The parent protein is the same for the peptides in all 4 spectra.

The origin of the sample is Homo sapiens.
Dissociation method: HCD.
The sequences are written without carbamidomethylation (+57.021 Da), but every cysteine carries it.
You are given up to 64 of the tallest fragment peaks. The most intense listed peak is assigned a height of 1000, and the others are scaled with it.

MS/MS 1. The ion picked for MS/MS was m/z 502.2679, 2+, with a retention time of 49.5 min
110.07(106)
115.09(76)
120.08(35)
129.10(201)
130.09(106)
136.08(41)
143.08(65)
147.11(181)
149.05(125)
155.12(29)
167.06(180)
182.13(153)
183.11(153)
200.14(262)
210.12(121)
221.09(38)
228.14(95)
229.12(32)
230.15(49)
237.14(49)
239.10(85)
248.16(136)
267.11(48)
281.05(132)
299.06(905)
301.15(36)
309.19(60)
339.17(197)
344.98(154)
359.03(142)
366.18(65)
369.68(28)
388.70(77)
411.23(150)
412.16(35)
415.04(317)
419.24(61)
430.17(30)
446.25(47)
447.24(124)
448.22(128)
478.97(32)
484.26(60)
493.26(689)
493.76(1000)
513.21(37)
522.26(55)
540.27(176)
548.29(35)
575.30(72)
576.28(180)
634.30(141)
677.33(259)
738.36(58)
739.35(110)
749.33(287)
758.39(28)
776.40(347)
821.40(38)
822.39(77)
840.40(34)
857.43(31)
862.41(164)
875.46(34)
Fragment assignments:
110.07	H immonium
129.10	y1-H2O
130.09	y1-NH3
136.08	Y immonium
147.11	y1
200.14	a2
210.12	b2-H2O
228.14	b2
230.15	y2-H2O
237.14	internal-VH
248.16	y2
267.11	internal-HE
309.19	b3-H2O
339.17	y5++
366.18	internal-VHE
369.68	b6-H2O++
388.70	y6++
411.23	y3
412.16	internal-HEY-H2O
430.17	internal-HEY
446.25	b4-H2O
447.24	b4-NH3
493.26	prec-H2O++
493.76	prec-NH3++
522.26	y4-H2O
540.27	y4
575.30	b5-H2O
576.28	b5-NH3
677.33	y5
738.36	b6-H2O
739.35	b6-NH3
758.39	y6-H2O
776.40	y6
840.40	b7-NH3
857.43	b7
Best candidate: QVVHEYTK (confidence 99%)

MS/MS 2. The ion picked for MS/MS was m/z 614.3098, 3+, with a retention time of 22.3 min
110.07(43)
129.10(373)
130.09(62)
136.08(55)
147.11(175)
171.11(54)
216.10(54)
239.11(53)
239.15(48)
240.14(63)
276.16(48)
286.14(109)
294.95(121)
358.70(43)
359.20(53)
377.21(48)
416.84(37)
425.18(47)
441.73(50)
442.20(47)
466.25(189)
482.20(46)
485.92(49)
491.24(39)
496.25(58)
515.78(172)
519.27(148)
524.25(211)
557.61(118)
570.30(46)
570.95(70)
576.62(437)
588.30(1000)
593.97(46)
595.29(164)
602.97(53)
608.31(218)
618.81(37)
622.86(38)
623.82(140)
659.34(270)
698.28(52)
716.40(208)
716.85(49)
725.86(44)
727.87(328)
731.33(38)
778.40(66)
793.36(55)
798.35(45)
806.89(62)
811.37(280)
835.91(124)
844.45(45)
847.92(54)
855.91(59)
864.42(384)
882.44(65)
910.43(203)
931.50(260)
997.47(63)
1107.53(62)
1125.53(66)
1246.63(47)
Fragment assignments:
110.07	H immonium
129.10	y1-H2O
130.09	y1-NH3
147.11	y1
171.11	b2
216.10	internal-SQ
239.11	internal-TH
276.16	y2
286.14	b3
358.70	y6++
359.20	y3-H2O
377.21	y3
425.18	internal-DTHA
442.20	internal-PNTE
466.25	y8++
491.24	y4
496.25	a5
515.78	y9++
519.27	y14+++
524.25	b5
557.61	y15+++
570.30	y5-H2O
576.62	y16+++
588.30	y5
595.29	b6
608.31	prec-H2O+++
618.81	b12-NH3++
623.82	y11++
659.34	y12++
716.40	y6
727.87	y13++
778.40	y14++
793.36	b8-H2O
811.37	b8
835.91	y15++
844.45	y7
847.92	b16++
855.91	y16-NH3++
864.42	y16++
882.44	a9
910.43	b9
931.50	y8
997.47	b10
1107.53	b11-H2O
1125.53	b11
1246.63	y11
Best candidate: IGDTHASEVSQKPNTEK (confidence 99%)

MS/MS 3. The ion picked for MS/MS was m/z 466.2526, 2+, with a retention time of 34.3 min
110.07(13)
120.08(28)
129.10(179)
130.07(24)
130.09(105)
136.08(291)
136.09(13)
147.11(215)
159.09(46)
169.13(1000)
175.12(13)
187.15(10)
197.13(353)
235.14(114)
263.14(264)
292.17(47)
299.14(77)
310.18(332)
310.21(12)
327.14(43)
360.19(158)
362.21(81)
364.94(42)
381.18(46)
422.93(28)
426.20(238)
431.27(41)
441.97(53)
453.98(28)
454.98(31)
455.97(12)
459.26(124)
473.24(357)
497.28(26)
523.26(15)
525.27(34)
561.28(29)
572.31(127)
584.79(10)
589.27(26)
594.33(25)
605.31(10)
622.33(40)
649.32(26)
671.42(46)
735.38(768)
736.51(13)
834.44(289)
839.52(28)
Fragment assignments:
129.10	y1-H2O
130.09	y1-NH3
136.08	Y immonium
147.11	y1
169.13	a2
197.13	b2
235.14	internal-VY-CO
263.14	internal-VY
292.17	y2-H2O
299.14	internal-YY-CO
310.18	y2
327.14	internal-YY
360.19	b3
362.21	internal-VYV
426.20	internal-YVY
431.27	a4
459.26	b4
473.24	y3
525.27	internal-VYVY
572.31	y4
589.27	internal-YVYY
594.33	a5
622.33	b5
735.38	y5
834.44	y6
Best candidate: PVYVYYK (confidence 99%)

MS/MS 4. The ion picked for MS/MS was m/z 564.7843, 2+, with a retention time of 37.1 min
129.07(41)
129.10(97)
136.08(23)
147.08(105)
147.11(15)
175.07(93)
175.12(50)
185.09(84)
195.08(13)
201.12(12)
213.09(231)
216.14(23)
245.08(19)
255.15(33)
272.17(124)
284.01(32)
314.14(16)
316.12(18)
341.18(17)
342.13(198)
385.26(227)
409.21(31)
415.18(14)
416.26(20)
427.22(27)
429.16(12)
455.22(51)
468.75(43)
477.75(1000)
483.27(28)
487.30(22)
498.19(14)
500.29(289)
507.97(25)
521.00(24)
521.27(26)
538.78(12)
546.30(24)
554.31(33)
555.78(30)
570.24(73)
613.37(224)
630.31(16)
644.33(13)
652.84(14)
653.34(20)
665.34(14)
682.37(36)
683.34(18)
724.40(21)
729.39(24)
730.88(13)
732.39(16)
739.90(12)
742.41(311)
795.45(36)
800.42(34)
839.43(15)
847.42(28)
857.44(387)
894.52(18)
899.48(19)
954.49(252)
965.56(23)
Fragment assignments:
147.08	a2
175.07	b2
175.12	y1
185.09	internal-SP
213.09	internal-PD
245.08	internal-DE
255.15	y2-NH3
272.17	y2
342.13	internal-PDE
385.26	y3
429.16	internal-SPDE
455.22	internal-PDEI
468.75	y8-H2O++
477.75	y8++
498.19	b5-H2O
500.29	y4
521.27	y9++
555.78	prec-H2O++
570.24	internal-PDEID
613.37	y5
724.40	y6-H2O
742.41	y6
839.43	y7-H2O
857.44	y7
954.49	y8
Best candidate: SSPDEIDLPR (confidence 99%)

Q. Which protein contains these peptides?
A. Transport and Golgi organization protein 1 homolog (MIA3, Q5JRA6).